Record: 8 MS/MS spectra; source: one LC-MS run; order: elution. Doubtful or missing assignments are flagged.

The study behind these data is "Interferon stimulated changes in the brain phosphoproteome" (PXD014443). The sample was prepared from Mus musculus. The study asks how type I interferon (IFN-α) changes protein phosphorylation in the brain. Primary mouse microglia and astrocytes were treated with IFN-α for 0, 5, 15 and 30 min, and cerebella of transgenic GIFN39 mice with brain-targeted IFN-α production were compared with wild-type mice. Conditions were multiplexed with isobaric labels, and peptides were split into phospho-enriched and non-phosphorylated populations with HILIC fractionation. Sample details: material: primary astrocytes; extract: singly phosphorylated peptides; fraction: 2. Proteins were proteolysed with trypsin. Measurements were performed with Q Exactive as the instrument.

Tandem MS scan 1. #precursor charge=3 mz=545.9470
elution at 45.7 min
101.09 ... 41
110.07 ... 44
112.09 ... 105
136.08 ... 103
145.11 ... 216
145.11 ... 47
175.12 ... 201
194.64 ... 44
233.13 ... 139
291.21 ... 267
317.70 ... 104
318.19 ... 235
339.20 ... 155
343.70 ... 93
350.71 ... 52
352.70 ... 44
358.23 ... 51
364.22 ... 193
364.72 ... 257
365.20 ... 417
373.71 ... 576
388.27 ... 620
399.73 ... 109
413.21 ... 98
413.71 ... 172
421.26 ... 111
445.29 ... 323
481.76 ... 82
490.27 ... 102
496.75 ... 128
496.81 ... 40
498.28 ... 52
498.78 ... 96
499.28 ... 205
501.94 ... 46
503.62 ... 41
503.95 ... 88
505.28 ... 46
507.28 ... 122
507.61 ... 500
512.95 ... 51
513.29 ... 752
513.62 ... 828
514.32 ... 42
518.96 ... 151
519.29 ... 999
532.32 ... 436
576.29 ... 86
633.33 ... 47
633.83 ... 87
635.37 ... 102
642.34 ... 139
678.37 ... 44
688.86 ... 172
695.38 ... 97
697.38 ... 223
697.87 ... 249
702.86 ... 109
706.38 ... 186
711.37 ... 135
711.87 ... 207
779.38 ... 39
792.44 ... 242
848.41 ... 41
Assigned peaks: y1+ (291.21), y2+ (388.27), y2++ (194.64), y3+ (445.29), y4+ (532.32), y5+ (695.38), y6+ (792.44), b2+ (358.23), b4++ (339.20), y4-H2O+ (514.32), b5-H3PO4++ (373.71), p-H3PO4+++ (513.29), imm R-NH3 (112.09), imm Y (136.08), tag ion (145.11), p-H3PO4+++ iso1 (513.62)
First choice: [+144.1021]-GRYRS[+79.9663]PYSGPK[+144.1021] (very strong)

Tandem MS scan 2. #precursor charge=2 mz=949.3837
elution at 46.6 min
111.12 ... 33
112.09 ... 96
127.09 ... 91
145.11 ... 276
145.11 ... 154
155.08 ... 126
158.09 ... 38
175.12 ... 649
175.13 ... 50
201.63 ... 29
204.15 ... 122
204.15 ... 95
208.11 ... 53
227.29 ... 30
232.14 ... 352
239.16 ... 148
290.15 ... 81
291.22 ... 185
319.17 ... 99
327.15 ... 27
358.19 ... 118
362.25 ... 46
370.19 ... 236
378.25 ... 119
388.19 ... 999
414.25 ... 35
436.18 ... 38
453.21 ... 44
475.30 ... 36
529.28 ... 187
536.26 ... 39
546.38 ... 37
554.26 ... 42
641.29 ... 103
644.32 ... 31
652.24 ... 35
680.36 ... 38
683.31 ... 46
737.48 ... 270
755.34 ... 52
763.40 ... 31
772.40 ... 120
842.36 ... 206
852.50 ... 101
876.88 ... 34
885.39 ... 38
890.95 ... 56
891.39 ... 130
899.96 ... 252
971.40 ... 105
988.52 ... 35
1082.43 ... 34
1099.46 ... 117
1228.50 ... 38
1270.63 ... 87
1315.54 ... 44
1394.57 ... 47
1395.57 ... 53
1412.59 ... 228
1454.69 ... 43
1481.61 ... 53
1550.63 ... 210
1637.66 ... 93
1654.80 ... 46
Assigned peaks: y1+ (175.12), y2+ (290.15), y3+ (453.21), y4+ (554.26), y5+ (641.29), y6+ (755.34), y7+ (842.36), y8+ (971.40), y9+ (1099.46), y10+ (1228.50), y11+ (1315.54), y12+ (1412.59), b1+ (232.14), b2+ (319.17), y1-NH3+ (158.09), y3-NH3+ (436.18), y9-NH3+ (1082.43), y12-NH3+ (1395.57), y13-H3PO4+ (1481.61), b3-H3PO4+ (388.19), b5-H2O+ (652.24), a1+ (204.15), imm R-NH3 (112.09), tag ion (145.11)
First choice: [+144.1021]-SSS[+79.9663]PSEQESNSTYDR (very strong)

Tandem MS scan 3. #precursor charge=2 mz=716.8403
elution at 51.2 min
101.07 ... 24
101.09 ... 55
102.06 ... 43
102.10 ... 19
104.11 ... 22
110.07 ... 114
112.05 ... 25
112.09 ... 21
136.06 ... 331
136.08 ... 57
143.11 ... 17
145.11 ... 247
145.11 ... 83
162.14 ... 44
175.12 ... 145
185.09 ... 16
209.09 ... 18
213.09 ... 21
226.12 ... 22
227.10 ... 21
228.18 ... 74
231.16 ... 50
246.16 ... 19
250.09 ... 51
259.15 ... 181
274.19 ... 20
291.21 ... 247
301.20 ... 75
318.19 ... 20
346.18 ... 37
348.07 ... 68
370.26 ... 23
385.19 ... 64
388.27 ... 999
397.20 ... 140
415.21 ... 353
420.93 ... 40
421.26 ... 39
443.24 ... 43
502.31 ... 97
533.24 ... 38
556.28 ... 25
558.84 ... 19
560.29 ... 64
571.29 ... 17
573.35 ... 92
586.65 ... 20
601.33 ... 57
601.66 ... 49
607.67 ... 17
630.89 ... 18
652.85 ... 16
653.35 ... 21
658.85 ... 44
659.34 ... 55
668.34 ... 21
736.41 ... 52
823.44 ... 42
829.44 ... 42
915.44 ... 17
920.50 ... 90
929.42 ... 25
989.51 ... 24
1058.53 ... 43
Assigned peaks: y1+ (291.21), y2+ (388.27), y3+ (502.31), y4+ (573.35), y5+ (736.41), y6+ (823.44), y7+ (920.50), b1+ (259.15), b2+ (346.18), y1-NH3+ (274.19), y2-H2O+ (370.26), y8-H3PO4+ (989.51), b3-H3PO4+ (415.21), a1+ (231.16), a2+ (318.19), internal PS (185.09), internal PSYAN (533.24), imm Y (136.08), tag ion (145.11)
First choice: [+144.1021]-NSS[+79.9663]PSYANPK[+144.1021] (very strong)

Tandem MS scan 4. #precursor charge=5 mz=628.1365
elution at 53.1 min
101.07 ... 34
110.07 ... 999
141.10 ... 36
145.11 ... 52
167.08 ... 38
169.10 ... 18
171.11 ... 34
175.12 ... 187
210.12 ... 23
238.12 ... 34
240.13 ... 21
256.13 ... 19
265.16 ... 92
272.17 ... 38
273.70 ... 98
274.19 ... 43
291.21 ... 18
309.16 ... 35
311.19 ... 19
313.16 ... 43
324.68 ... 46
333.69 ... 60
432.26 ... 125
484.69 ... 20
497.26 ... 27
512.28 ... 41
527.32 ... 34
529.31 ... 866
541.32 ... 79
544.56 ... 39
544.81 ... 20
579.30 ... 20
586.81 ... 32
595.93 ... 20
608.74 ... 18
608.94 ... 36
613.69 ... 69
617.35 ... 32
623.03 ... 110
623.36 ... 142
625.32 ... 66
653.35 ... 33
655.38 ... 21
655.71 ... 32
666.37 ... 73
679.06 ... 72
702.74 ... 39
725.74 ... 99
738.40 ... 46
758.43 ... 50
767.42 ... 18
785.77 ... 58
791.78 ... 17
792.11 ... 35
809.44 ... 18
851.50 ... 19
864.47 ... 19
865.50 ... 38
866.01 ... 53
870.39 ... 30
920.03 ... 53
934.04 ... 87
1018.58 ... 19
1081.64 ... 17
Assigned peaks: y1+ (175.12), y2+ (274.19), y4+ (432.26), y5+ (529.31), y5++ (265.16), y6+ (666.37), y6++ (333.69), y7+ (767.42), y8+ (864.47), b4+ (497.26), b5+ (625.32), b5++ (313.16), b6+ (738.40), b7+ (809.44), b8+ (1081.64), b8++ (541.32), b14++ (865.50), b15++ (934.04), b15+++ (623.03), b16+++ (655.38), b17+++ (679.06), b18+++ (702.74), y5-NH3+ (512.28), y6-H2O++ (324.68), y12-H3PO4++ (586.81), a2+ (311.19), internal PA-CO (141.10), internal PA (169.10), internal PGT-H2O (238.12), internal PAA (240.13), internal PGT (256.13), imm Q (101.07), imm H (110.07), tag ion (145.11), b15+++ iso1 (623.36), b16+++ iso1 (655.71), b14++ iso1 (866.01)
First choice: [+144.1021]-GHSAQIAK[+144.1021]PIRPGQHPAAS[+79.9663]PTHPGTVR (very strong)

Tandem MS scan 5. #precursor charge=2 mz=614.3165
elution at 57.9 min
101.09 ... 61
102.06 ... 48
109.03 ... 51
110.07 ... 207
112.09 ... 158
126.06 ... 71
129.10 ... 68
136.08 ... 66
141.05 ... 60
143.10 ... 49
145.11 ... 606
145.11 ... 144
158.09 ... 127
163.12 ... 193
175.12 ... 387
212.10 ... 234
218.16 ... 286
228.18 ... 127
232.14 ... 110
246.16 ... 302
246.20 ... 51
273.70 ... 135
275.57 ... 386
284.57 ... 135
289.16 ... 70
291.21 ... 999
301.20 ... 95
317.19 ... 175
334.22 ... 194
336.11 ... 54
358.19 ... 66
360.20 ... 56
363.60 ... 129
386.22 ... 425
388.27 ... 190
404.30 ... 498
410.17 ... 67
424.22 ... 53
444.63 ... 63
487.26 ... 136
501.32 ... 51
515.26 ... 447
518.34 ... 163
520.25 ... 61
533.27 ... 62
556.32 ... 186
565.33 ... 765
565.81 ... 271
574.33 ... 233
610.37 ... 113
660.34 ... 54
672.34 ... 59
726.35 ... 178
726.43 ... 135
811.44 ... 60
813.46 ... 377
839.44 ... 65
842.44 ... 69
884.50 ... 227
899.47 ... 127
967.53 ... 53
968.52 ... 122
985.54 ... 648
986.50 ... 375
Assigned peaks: y1+ (291.21), y2+ (404.30), y3+ (518.34), b1+ (246.16), b2+ (317.19), y3-NH3+ (501.32), y5-H2O+ (726.43), y6-H3PO4+ (813.46), y7-H3PO4+ (884.50), b3-H3PO4+ (386.22), b4-H3PO4+ (515.26), b6-H3PO4+ (726.35), b7-H3PO4+ (839.44), a1+ (218.16), p-H3PO4++ (565.33), internal PN (212.10), imm E (102.06), tag ion (145.11)
First choice: [+144.1021]-TAS[+79.9663]EPNLK[+144.1021] (very strong)

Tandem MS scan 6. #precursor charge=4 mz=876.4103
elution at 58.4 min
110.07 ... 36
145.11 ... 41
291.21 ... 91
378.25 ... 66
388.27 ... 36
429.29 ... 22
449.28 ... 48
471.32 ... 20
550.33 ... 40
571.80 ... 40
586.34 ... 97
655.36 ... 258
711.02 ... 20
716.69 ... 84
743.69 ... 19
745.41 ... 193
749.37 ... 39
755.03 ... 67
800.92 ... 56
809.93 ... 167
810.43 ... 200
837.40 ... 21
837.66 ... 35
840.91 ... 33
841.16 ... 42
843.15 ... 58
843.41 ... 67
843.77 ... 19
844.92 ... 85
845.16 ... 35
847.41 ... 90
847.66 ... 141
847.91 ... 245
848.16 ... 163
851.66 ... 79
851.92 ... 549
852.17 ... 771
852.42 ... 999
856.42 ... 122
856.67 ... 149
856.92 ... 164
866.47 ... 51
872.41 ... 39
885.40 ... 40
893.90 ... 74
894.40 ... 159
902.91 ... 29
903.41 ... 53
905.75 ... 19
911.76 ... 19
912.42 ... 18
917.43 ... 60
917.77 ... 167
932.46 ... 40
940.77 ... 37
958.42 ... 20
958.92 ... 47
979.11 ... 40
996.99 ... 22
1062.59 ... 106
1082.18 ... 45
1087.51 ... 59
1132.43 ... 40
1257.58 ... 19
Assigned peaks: y1+ (291.21), y2+ (378.25), y3+ (449.28), y4+ (550.33), y7+ (866.47), y9+ (1062.59), y13++ (745.41), y14++ (809.93), y18+++ (716.69), y19+++ (755.03), y24+++ (917.43), b3+ (471.32), b4+ (586.34), y14-H2O++ (800.92), b5-H3PO4+ (655.36), b11-H3PO4+ (1257.58), b15-H3PO4++ (893.90), b16-H3PO4++ (958.42), p-H3PO4++++ (851.92), tag ion (145.11), y14++ iso1 (810.43), p-H3PO4++++ iso1 (852.17), p-H3PO4++++ iso2 (852.42), y24+++ iso1 (917.77)
First choice: [+144.1021]-GLRDS[+79.9663]PSSSEDREEDEPSSRPVTSQTASK[+144.1021] (moderate)

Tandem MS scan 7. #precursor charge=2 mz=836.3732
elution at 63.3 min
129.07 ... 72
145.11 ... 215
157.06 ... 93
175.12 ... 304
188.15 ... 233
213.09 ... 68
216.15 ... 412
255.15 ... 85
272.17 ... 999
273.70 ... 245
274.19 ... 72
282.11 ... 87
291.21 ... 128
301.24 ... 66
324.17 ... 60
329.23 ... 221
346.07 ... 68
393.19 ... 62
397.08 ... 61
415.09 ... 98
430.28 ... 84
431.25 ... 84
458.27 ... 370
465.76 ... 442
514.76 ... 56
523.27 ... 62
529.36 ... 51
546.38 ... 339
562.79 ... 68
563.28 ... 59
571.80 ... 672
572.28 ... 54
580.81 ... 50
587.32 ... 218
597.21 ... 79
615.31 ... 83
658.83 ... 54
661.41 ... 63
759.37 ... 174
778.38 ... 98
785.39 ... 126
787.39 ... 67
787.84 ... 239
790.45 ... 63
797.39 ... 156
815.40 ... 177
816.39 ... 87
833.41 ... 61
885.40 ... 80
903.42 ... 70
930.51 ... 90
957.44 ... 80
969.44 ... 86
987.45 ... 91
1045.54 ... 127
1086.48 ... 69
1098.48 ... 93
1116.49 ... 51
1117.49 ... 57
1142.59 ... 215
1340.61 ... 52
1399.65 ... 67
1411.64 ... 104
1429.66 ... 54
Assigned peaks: y1+ (175.12), y2+ (272.17), b1+ (216.15), b2+ (329.23), b3+ (458.27), b4+ (587.32), b6+ (759.37), b7+ (816.39), b8+ (903.42), y2-NH3+ (255.15), y6-H3PO4+ (572.28), y9-H3PO4+ (815.40), y11-H3PO4+ (987.45), y12-H3PO4+ (1116.49), b8-H2O+ (885.40), b14-H3PO4+ (1399.65), a1+ (188.15), a2+ (301.24), a3+ (430.28), p-H3PO4++ (787.39), tag ion (145.11), y12-H3PO4+ iso1 (1117.49)
First choice: [+144.1021]-ALEEGDGSVSGSS[+79.9663]PR (strong); else [+144.1021]-ALEEGDGSVS[+79.9663]GSSPR (very weak); else [+144.1021]-ALEEGDGSVSGS[+79.9663]SPR (very weak)

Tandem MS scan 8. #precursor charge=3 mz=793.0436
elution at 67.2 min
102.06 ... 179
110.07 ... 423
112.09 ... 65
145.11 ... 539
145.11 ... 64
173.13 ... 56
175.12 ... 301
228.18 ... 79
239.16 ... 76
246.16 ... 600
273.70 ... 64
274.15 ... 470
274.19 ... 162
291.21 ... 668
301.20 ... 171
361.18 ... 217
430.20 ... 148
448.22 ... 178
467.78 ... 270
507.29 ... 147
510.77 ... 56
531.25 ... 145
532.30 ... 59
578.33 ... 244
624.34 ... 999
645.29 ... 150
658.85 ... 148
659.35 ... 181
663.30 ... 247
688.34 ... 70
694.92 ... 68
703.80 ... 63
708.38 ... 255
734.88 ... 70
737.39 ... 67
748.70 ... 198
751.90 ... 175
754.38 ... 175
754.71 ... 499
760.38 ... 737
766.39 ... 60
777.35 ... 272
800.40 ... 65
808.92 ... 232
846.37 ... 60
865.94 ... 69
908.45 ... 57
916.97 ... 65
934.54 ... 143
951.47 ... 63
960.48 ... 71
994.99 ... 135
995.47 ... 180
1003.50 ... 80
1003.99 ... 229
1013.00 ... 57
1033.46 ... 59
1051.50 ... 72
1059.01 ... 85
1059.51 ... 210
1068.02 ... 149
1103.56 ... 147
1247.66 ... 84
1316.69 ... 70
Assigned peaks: y1+ (291.21), y3+ (507.29), y4+ (578.33), y7+ (934.54), y7++ (467.78), y8++ (532.30), y10+ (1247.66), y10++ (624.34), b1+ (274.15), b2+ (361.18), b3+ (448.22), b5+ (663.30), b6+ (777.35), y1-NH3+ (274.19), y11-H3PO4+ (1316.69), y11-H3PO4++ (658.85), y12-H3PO4++ (708.38), y13-H3PO4++ (751.90), y14-H3PO4++ (808.92), y15-H3PO4++ (865.94), y18-H3PO4++ (1003.50), b3-H2O+ (430.20), b4-H2O+ (531.25), b5-H2O+ (645.29), b7-H2O+ (846.37), a1+ (246.16), p-H3PO4+++ (760.38), imm E (102.06), imm R-NH3 (112.09), tag ion (145.11), y11-H3PO4++ iso1 (659.35)
First choice: [+144.1021]-ESSTNNSVS[+79.9663]PSESLRASEK[+144.1021] (very strong)